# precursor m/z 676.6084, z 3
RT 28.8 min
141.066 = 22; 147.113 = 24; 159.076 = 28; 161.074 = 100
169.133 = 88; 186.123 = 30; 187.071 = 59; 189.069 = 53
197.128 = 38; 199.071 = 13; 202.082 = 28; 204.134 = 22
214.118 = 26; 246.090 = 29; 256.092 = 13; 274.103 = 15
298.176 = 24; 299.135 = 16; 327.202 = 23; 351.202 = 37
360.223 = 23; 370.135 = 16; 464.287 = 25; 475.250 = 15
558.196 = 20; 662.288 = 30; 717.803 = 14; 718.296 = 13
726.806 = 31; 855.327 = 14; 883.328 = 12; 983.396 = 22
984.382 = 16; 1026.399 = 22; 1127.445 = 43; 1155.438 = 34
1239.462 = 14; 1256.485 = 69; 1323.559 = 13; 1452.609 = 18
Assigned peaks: 147.113 (y(1)), 360.223 (y(3)), 475.250 (y(4)), 883.328 (y(5)), 984.382 (y(6)), 1155.438 (y(8)), 1256.485 (y(9)), 1452.609 (y(11)), 726.806 (y(11)²⁺), 189.069 (b(2)), 246.090 (b(3)), 1239.462 (y(9)-NH3), 717.803 (y(11)-H2O²⁺), 718.296 (y(11)-NH3²⁺), 558.196 (b(6)-H2O), 161.074 (a(2)), 141.066 (int(TG-H2O)), 159.076 (int(TG)), 169.133 (int(PV-CO)), 186.123 (int(NV-CO)), 187.071 (int(GE)), 197.128 (int(PV)), 202.082 (int(SN)), 214.118 (int(NV)), 256.092 (int(GES-H2O)), 274.103 (int(GES)), 298.176 (int(PVT)), 299.135 (int(SNP))
Potential peptides: {"GMGESNPVTGNTC[Glutathione]DNVK": 0.90}
PTMs: glutathionylation on C13
Calculated mass: 2026.8030 Da
Mass error: +0.2 ppm
Protein: Outer membrane protein A (ompA, P0A911)
Organism: Escherichia coli

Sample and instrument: The sample is from Escherichia coli. The peptides come from proteins digested with trypsin. For these measurements the instrument was Q Exactive and fragmentation was done by HCD.